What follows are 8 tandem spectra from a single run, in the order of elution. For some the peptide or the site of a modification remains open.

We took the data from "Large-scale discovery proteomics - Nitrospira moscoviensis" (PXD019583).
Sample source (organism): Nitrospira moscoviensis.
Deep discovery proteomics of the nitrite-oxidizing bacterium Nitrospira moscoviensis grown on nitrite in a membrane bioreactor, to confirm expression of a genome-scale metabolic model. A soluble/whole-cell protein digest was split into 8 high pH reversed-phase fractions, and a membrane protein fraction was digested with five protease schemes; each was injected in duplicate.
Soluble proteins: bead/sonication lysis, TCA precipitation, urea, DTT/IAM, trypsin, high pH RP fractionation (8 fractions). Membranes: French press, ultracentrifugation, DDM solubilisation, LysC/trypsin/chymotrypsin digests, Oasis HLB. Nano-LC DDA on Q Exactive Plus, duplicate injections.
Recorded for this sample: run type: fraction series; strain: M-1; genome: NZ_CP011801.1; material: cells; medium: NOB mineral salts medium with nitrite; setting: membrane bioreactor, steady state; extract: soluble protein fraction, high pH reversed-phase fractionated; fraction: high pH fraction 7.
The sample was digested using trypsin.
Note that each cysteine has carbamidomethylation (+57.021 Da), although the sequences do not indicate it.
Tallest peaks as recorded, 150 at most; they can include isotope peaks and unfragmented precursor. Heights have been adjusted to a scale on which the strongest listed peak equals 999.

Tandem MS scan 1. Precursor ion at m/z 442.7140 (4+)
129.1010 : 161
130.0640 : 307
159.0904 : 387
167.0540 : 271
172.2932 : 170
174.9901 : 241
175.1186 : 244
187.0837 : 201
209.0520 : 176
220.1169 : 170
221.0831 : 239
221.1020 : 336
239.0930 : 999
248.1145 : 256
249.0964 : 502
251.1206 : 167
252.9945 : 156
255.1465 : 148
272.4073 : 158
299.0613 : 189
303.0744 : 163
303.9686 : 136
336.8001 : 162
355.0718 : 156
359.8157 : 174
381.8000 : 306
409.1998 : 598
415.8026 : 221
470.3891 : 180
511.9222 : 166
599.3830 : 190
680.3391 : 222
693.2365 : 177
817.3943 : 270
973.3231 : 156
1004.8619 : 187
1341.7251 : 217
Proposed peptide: QHPGTWLMHGETFAR (tentative)
Peak assignments: y1 (175.12); y6 (680.34); y7 (817.39); y7(2+) (409.20); b2-H2O (248.11); b2-NH3 (249.10); W immonium (159.09)

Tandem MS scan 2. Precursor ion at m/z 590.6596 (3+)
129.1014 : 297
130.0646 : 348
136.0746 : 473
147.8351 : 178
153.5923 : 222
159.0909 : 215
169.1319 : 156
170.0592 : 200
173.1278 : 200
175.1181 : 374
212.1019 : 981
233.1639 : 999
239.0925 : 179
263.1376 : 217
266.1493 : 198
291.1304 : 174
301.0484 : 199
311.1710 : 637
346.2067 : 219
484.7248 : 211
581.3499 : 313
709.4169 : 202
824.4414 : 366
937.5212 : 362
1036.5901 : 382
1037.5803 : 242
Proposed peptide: FIPNVYVIDQHGVIR (fairly confident)
Peak assignments: y1 (175.12); y5 (581.35); y6 (709.42); y7 (824.44); y8 (937.52); y9 (1036.59); a2 (233.16); internal PN (212.10); internal VY (263.14); internal PNV (311.17); Y immonium (136.07)

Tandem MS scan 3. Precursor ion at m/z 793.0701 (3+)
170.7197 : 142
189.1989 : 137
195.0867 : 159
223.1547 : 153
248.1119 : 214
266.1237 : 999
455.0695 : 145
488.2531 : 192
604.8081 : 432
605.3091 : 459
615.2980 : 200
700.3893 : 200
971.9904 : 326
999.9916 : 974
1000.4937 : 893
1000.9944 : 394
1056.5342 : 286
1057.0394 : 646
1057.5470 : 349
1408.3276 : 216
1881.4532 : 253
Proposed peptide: AGHLGATLYAVDAASYFSRPGPR (tentative)
Peak assignments: y11(2+) (604.81); y19(2+) (999.99); y20(2+) (1056.53); b3 (266.12); b3-H2O (248.11); internal GH (195.09); y11(2+) iso1 (605.31); y19(2+) iso1 (1000.49); y19(2+) iso2 (1000.99); y20(2+) iso1 (1057.04); y20(2+) iso2 (1057.55)

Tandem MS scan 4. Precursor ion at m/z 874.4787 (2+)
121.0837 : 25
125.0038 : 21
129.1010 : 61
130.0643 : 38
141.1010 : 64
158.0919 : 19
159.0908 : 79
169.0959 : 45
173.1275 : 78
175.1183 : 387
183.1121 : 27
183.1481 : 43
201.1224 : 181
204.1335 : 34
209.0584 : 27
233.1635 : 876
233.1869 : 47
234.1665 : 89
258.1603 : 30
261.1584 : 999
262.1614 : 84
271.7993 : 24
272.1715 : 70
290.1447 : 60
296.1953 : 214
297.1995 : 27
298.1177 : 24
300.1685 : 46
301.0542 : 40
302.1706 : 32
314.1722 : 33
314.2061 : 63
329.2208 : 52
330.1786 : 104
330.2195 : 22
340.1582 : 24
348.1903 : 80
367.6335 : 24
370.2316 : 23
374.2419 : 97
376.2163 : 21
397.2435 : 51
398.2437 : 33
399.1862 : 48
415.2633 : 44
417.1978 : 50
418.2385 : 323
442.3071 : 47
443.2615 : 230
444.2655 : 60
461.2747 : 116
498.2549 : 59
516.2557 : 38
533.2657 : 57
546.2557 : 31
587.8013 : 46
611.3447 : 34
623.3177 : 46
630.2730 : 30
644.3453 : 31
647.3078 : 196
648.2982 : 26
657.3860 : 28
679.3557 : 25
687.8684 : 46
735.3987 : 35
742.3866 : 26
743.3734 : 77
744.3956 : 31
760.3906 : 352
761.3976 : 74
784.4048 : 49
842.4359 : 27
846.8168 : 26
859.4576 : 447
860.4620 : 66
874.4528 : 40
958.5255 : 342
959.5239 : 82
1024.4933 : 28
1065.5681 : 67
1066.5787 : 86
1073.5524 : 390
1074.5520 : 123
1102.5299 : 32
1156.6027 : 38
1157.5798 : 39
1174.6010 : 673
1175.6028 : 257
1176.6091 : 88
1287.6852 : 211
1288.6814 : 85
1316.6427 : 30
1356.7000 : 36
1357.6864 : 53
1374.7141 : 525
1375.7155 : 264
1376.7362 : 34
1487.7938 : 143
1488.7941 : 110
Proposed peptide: LFISLTDVVINDKDR (confident)
Peak assignments: y1 (175.12); y2 (290.14); y3 (418.24); y4 (533.27); y5 (647.31); y6 (760.39); y7 (859.46); y8 (958.53); y9 (1073.55); y10 (1174.60); y10(2+) (587.80); y11 (1287.69); y11(2+) (644.35); y12 (1374.71); y13 (1487.79); y13(2+) (744.40); b2 (261.16); b3 (374.24); b4 (461.27); y1-NH3 (158.09); y6-H2O (742.39); y7-NH3 (842.44); y10-NH3 (1157.58); y12-H2O (1356.70); y12-NH3 (1357.69); y13-H2O(2+) (735.40); b4-H2O (443.26); a2 (233.16); internal IS-CO (173.13); internal IS-H2O (183.11); internal IS (201.12); internal ISL-H2O (296.20); internal SLT (302.17); internal DVV (314.17); internal ISL (314.21); internal FIS-H2O (330.18); internal FIS (348.19); internal SLTD (417.20); a2 iso1 (234.17); b2 iso1 (262.16); internal ISL-H2O iso1 (297.20); b4-H2O iso1 (444.27); y6 iso1 (761.40); y7 iso1 (860.46); y8 iso1 (959.52); y9 iso1 (1074.55); y10 iso1 (1175.60); y10 iso2 (1176.61); y11 iso1 (1288.68); y12 iso1 (1375.72); y13 iso1 (1488.79)

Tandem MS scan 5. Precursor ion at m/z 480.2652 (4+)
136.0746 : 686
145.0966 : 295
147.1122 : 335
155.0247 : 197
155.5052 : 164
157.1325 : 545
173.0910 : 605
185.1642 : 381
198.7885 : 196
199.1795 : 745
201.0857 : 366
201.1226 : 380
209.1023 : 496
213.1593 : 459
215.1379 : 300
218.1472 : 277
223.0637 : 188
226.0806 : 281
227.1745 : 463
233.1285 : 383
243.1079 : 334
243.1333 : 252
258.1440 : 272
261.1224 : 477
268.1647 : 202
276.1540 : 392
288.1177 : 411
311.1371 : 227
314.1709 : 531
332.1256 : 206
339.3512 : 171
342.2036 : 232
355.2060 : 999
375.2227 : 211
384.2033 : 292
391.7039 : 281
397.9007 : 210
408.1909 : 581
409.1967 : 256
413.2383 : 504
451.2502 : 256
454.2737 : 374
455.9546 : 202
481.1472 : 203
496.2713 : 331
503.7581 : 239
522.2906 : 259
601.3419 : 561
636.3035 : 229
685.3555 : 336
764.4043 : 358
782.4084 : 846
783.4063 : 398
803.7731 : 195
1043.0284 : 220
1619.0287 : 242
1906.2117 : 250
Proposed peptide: ILTADLTAINQYFVHAK (confident)
Peak assignments: y1 (147.11); y2 (218.15); y3 (355.21); y4 (454.27); y5 (601.34); y5(3+) (201.12); y6 (764.40); y8(2+) (503.76); b2 (227.17); b5-H2O (496.27); a2 (199.18); internal TAD (288.12); internal FVH (384.20); Y immonium (136.07)

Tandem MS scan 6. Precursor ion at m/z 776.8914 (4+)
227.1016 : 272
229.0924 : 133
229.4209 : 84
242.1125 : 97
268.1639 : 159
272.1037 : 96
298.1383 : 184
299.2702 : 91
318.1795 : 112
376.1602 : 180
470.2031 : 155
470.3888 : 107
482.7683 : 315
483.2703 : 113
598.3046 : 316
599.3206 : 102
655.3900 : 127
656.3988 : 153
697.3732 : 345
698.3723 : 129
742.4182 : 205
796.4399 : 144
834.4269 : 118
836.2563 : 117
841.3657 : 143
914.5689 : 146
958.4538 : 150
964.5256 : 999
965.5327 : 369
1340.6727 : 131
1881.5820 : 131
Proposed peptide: EKGFLLWSVDYPEASSVTMPAVVASGHAR (tentative)
Peak assignments: y6 (598.30); y7 (697.37); y8 (796.44); y10 (964.53); y10(2+) (482.77); b3-NH3 (298.14); internal PE (227.10); internal PAV (268.16); internal GFL (318.18); y10(2+) iso1 (483.27); y7 iso1 (698.37); y10 iso1 (965.53)

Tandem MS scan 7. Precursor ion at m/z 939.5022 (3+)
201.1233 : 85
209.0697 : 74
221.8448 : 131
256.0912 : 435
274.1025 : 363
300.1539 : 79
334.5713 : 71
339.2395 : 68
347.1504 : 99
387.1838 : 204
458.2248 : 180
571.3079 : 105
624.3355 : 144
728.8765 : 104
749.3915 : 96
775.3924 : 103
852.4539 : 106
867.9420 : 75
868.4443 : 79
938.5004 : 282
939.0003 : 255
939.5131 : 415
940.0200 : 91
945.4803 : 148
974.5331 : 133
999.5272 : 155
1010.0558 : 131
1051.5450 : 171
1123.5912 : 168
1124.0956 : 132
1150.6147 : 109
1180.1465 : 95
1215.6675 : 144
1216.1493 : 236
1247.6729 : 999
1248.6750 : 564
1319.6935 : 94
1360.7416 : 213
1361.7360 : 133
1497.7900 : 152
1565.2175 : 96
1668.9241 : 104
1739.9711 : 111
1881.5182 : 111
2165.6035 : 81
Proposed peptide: DSAIALDLAAHAGLHLPVAQATLTQYR (fairly confident)
Peak assignments: y7 (852.45); y9 (1051.55); y10 (1150.61); y11 (1247.67); y11(2+) (624.34); y12 (1360.74); y13 (1497.79); y21(2+) (1123.59); y22(2+) (1180.15); y23(2+) (1215.67); b3 (274.10); b4 (387.18); b5 (458.22); b6 (571.31); b14 (1319.69); b15(2+) (728.88); b3-H2O (256.09); b20-NH3(2+) (974.53); b21-NH3(2+) (1010.06); internal ALD (300.15); y21(2+) iso1 (1124.10); y11 iso1 (1248.68); y12 iso1 (1361.74)

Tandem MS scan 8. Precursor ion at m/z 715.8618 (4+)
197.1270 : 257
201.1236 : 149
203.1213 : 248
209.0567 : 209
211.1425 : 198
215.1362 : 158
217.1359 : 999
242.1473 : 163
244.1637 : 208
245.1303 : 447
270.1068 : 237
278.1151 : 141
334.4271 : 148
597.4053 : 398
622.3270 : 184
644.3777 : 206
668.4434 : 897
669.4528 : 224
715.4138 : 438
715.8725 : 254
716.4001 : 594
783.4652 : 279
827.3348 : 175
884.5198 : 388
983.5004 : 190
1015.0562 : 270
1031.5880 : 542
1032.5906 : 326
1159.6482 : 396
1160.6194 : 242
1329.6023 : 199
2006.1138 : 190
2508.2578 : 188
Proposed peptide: IMVDENMHDIDFLKQFTDAPILVR (fairly confident)
Peak assignments: y5 (597.41); y6 (668.44); y7 (783.47); y8 (884.52); y9 (1031.59); y10 (1159.65); y11(2+) (644.38); b2 (245.13); a2 (217.14); internal PI (211.14); y6 iso1 (669.45); y9 iso1 (1032.59)